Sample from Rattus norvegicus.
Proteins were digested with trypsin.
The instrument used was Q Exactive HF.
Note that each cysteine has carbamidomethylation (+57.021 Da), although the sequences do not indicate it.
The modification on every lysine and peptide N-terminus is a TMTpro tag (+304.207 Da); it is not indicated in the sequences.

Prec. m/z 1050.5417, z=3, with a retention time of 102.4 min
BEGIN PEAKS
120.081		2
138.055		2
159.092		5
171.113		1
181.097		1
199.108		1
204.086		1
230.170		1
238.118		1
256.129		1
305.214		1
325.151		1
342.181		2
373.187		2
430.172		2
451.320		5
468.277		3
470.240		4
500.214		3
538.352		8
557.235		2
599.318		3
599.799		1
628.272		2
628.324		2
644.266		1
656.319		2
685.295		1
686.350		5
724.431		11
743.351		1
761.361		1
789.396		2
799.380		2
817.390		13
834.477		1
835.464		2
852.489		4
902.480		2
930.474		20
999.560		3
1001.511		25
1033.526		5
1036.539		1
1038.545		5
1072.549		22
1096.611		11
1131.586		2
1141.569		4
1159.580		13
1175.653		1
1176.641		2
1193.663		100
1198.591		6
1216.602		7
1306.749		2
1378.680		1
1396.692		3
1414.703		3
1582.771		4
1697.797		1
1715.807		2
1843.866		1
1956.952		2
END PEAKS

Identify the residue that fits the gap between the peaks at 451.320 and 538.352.
The difference is 87.032, which corresponds to serine (S), residue mass 87.032.

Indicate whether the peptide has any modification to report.
No, none.

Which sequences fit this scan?
YMSMLAASGPTWDQLPPFQWSK
Probability correct: 99%

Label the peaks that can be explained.
120.081: immonium F
159.092: immonium W
171.113: int. PT-CO
181.097: int. PT-H2O
199.108: int. PT
238.118: int. GPT-H2O
256.129: int. GPT
305.214: whole tag
342.181: int. PPF
373.187: int. PFQ
430.172: int. WDQ
451.320: y1
468.277: b1
470.240: int. PPFQ
500.214: int. PTWD
538.352: y2
599.318: b2
628.272: int. PTWDQ
656.319: int. PPFQW
686.350: b3
724.431: y3
743.351: int. PPFQWS
789.396: a4
799.380: b4-H2O
817.390: b4
834.477: y4-H2O
835.464: y4-NH3
852.489: y4
902.480: a5
930.474: b5
999.560: y5
1001.511: b6
1072.549: b7
1096.611: y6
1131.586: a8
1141.569: b8-H2O
1159.580: b8
1175.653: y7-H2O
1176.641: y7-NH3
1193.663: y7
1198.591: b9-H2O
1216.602: b9
1306.749: y8
1396.692: b11-H2O
1414.703: b11
1582.771: b12-H2O
1697.797: b13-H2O
1715.807: b13
1843.866: b14
1956.952: b15